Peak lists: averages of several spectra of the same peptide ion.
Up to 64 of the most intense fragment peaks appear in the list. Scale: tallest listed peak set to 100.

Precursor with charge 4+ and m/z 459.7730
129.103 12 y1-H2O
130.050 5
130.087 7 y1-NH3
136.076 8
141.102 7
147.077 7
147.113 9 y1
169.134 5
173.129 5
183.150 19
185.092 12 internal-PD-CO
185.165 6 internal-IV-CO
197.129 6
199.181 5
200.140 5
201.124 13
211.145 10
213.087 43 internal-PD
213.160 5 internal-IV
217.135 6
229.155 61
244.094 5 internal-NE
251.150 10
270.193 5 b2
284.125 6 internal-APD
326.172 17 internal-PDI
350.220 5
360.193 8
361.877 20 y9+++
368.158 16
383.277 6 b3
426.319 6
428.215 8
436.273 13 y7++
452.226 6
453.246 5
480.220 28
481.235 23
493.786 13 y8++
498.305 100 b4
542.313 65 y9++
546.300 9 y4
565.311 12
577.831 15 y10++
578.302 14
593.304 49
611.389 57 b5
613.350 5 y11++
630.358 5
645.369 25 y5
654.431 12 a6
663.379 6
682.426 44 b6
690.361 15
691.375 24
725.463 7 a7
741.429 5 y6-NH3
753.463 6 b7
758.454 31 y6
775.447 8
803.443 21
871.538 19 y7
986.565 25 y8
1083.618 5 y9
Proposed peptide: RLLDLAAPDIIVRNEK
ID confidence: firm, 99%
Modifications: none
Elemental formula: C81H142N24O24
Monoisotopic mass: 1835.0629 Da
Backbone bonds with an ion: 12 of 15
Source protein: DNA-directed RNA polymerase subunit beta' (rpoC, P0A8T7)
Location: 281-296
Residues whose order the peaks leave open: R1-L2, R13-E15

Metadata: The sample is from Escherichia coli. Fragmentation by HCD.